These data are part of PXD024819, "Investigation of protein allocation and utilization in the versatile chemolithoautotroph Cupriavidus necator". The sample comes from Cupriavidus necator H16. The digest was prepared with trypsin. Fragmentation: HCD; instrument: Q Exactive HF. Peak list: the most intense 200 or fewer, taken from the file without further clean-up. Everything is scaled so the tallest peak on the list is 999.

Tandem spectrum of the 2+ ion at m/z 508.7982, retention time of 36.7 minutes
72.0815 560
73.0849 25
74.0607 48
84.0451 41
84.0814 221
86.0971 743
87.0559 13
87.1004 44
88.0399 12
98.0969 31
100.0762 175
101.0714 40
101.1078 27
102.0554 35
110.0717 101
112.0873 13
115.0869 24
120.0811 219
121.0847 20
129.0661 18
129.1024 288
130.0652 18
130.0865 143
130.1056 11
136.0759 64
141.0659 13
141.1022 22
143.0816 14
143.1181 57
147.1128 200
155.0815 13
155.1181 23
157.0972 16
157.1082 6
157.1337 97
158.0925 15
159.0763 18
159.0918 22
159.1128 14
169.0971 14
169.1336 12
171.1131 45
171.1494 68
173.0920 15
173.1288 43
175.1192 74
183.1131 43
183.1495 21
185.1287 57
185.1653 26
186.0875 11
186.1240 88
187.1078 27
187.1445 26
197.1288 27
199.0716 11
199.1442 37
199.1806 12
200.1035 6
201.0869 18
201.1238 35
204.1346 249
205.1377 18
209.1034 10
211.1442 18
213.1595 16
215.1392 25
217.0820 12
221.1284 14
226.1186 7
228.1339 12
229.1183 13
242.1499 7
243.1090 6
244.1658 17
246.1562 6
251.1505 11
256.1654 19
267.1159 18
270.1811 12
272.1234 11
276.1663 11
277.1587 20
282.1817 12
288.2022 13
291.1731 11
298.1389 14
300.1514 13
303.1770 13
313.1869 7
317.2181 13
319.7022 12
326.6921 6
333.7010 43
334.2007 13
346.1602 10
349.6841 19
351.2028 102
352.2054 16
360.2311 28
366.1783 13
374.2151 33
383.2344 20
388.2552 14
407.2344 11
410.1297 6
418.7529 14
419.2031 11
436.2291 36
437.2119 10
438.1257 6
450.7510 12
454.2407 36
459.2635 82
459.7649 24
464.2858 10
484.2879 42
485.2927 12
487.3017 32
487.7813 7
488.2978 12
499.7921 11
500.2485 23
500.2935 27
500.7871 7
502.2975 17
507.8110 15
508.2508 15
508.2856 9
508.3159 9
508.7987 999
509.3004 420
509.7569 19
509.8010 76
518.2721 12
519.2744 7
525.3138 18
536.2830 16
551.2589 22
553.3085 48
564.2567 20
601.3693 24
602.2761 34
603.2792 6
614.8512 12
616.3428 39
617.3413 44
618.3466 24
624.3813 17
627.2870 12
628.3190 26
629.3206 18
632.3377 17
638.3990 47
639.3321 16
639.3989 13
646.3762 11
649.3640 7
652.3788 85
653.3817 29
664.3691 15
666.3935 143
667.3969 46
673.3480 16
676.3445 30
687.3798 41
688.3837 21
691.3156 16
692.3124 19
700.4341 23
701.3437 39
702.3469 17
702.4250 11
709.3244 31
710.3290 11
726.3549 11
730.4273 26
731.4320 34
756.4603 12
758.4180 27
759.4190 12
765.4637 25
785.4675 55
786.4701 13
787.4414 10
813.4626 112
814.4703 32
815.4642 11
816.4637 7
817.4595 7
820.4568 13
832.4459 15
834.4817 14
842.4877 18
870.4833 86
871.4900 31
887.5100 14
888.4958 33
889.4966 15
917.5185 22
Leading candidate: no confident match